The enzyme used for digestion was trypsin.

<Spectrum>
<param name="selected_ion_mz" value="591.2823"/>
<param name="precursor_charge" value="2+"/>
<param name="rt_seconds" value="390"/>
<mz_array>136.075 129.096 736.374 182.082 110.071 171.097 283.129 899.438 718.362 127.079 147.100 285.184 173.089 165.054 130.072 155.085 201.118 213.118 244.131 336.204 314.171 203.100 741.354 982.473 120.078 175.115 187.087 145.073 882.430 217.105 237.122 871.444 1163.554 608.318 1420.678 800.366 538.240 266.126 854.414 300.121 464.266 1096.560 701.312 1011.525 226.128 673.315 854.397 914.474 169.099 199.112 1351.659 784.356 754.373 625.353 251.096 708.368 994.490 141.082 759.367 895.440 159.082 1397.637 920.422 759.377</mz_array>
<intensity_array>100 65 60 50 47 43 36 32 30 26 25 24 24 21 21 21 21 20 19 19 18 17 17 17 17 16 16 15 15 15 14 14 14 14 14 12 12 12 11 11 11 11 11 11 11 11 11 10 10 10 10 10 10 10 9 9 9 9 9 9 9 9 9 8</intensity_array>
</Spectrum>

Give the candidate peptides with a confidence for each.
VVHQGSQYTY
Est. probability: 0.99

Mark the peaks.
110.071 → imm(H)
136.075 → imm(Y)
182.082 → y1
283.129 → y2
336.204 → b3
464.266 → b4
608.318 → b6
718.362 → b7-H2O
736.374 → b7
871.444 → a8
899.438 → b8
982.473 → b9-H2O

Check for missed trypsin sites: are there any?
Missed sites: 0.